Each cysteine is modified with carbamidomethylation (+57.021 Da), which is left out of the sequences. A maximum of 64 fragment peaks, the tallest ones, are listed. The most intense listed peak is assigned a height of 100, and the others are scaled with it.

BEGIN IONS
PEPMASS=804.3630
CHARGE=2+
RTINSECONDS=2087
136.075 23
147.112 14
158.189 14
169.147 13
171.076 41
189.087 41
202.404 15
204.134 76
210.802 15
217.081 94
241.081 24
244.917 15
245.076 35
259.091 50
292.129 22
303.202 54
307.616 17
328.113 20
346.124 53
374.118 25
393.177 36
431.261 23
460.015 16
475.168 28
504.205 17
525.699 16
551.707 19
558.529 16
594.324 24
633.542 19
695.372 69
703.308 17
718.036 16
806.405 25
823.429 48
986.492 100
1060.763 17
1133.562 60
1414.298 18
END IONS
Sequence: TDEEFYQTYQVGK (0.99)
Formula: C72H102N16O26; Theoretical neutral mass: 1606.7151 Da; Mass error: -2.3 ppm; Share of listed intensity explained: 76%; Bond coverage: 11 of 12; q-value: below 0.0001; Source protein: TM2 domain containing protein+B7201 (Fjoh_0837, A5FLQ5); Observed mass: 1606.711 Da
Ion assignments: imm. Y (136.075), y1 (147.112), a2 (189.087), y2 (204.134), b2 (217.081), internal EE-H2O (241.081), internal DE (245.076), internal EE (259.091), internal YQ (292.129), y3 (303.202), b3-H2O (328.113), b3 (346.124), internal DEE (374.118), internal YQT (393.177), y4 (431.261), b4 (475.168), y5 (594.324), y6 (695.372), y7-NH3 (806.405), y7 (823.429), y8 (986.492), y9 (1133.562)

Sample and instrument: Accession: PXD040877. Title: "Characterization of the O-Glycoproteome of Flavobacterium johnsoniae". Material from Flavobacterium johnsoniae UW101 was analysed. Conditions of this sample: strain: UW101; extract: SDS-PAGE gel bands, trypsin digest. Enzyme used for proteolysis: trypsin. The spectra were recorded on Orbitrap Fusion Lumos.